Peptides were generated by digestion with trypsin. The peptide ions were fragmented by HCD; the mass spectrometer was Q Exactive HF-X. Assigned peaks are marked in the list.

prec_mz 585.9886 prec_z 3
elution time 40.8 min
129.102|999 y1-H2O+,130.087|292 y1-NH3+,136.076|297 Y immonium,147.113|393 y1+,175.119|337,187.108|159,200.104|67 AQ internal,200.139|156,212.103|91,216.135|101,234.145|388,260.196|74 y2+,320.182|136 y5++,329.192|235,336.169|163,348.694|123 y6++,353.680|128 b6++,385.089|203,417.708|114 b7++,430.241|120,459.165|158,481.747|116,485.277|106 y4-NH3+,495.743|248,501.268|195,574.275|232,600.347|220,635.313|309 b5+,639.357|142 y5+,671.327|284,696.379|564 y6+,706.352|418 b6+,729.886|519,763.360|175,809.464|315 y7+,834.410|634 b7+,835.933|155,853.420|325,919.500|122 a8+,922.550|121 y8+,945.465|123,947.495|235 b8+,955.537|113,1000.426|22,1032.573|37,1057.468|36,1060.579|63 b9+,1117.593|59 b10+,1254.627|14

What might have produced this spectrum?
IRDSYAQLLGHQNLK, probability 99%